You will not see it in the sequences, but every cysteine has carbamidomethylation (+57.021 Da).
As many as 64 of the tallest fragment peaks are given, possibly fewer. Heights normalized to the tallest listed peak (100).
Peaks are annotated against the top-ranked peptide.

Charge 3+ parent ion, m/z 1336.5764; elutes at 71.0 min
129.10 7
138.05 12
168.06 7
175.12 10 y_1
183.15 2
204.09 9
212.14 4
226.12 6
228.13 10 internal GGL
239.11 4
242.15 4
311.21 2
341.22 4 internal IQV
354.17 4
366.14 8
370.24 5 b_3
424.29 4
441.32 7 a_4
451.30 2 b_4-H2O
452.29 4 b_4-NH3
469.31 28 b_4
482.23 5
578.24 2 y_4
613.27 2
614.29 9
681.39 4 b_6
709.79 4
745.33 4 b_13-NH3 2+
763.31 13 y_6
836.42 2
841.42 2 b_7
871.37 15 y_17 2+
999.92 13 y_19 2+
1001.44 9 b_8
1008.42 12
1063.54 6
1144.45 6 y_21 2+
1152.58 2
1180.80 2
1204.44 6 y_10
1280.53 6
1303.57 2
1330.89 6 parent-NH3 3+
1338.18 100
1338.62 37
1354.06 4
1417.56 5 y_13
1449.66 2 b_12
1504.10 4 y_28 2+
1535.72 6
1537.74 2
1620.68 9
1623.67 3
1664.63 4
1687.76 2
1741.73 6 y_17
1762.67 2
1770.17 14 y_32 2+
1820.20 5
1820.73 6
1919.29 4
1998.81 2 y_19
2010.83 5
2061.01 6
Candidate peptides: {"KIQVPDCCPGFFGTLCEPCPGGLGGVCSGHGQCQDR": 0.90}
Monoisotopic mass: 4006.7100 Da; Error: -0.6 ppm; Bond coverage: 14 of 35; Protein match: Stabilin-1 (STAB1, Q9NY15); Protein positions: 1314-1349; Neutral mass: 4006.707 Da; Stretches of unproven order: K1-Q3, P5-D6, P9-F12, G13-L15, C16-E17, P18-C19, P20-L23, G24-V26, C27-H30, G31-Q32, C33-D35

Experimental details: The biological material was derived from Homo sapiens. Conditions of this sample: extract: whole proteome; method: triplex SILAC (light/medium/heavy), basic reversed-phase fractionation, Q Exactive; silac mix: light lenalidomide 1 uM, medium lenalidomide 10 uM, heavy DMSO; fraction: 15. Peptides were generated by digestion with trypsin. Precursors were fragmented using HCD.